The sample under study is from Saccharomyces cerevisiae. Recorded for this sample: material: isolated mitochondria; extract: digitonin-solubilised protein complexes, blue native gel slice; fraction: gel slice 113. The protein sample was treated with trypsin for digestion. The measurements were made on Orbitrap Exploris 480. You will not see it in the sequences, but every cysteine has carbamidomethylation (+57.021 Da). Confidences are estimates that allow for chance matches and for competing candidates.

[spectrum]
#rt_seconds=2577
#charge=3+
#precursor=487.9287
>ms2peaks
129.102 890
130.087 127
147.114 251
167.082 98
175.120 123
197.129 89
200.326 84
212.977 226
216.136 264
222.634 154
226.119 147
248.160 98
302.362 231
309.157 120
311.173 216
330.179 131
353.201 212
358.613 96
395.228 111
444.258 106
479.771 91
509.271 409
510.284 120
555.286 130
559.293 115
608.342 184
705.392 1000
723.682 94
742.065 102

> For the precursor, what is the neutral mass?
The calculation (m/z − 1.00728) × 3 returns 1460.764 Da.

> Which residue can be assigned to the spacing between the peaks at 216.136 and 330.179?
The two peaks differ by 114.043; this matches asparagine (N), residue mass 114.043.

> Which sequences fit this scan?
SKNPQTTPVNFTK - 99%

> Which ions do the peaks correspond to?
y1-H2O = 129.102, y1-NH3 = 130.087, y1 = 147.114, PV internal = 197.129, b2 = 216.136, PQ internal = 226.119, y2 = 248.160, PVN internal = 311.173, b3 = 330.179, y6++ = 353.201, y3 = 395.228, y4 = 509.271, b5 = 555.286, y5 = 608.342, y6 = 705.392

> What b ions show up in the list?
b2, b3 and b5.

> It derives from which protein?
Glycerol-3-phosphate O-acyltransferase 2 (GPT2, P36148), residues 167 to 179.